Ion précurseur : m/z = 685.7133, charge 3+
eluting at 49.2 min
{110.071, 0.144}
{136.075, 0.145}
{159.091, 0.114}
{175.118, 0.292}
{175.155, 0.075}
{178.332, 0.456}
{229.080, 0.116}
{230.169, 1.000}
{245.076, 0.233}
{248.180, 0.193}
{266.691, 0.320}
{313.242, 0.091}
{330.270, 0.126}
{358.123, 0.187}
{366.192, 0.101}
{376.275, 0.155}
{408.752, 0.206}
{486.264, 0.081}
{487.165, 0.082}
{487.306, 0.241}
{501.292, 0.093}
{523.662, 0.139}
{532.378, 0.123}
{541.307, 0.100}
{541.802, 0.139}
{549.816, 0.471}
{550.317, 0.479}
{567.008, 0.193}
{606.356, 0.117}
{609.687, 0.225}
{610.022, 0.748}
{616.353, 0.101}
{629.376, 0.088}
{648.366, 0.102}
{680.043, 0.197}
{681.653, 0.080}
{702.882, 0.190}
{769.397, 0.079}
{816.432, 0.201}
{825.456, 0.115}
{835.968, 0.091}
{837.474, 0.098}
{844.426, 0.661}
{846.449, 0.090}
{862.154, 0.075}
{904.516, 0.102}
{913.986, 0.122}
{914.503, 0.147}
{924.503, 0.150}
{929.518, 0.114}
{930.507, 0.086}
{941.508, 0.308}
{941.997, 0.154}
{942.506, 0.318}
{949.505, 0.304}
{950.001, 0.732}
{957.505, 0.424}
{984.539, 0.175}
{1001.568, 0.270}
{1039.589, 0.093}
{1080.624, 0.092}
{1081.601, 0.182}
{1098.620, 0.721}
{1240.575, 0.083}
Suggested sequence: (+42.01)-ADEEK(+229.16)LPPGWEK(+229.16)R, 99%
Monoisotopic mass: 2054.1202 Da
Mass error: -1.1 ppm
Bond coverage: 9 of 12
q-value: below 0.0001
Precursor neutral mass: 2054.118 Da
Order not fixed by the main ion series: A1-D2, G9-E11
Identified fragments: 175.118 (y1 +R) | 532.378 (y2 +K(+229.16)) | 266.691 (y2^2+) | 904.516 (y5 +GWE) | 1001.568 (y6 +P) | 501.292 (y6^2+) | 1098.620 (y7 +P) | 549.816 (y7^2+) | 606.356 (y8^2+ +L) | 609.687 (y11^3+ +EEK(+229.16)) | 229.080 (b2 +(+42.01)-AD) | 358.123 (b3 +E) | 487.165 (b4 +E) | 844.426 (b5 +K(+229.16)) | 957.505 (b6 +L) | 984.539 (y6-NH3) | 1081.601 (y7-NH3) | 816.432 (a5) | 924.503 (internal PPGWEK(+229.16)) | 159.091 (Imm-W) | 230.169 (intact tag) | 550.317 (y7^2+ M+1)

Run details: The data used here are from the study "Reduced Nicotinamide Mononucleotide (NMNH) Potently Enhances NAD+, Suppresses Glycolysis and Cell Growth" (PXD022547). Sample organism: Homo sapiens. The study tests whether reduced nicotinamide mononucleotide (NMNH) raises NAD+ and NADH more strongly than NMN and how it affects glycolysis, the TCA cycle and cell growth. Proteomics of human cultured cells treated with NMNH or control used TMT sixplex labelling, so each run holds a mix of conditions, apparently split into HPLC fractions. Peptides were generated by digestion with trypsin. Instrument and fragmentation method: Orbitrap Fusion Lumos, HCD.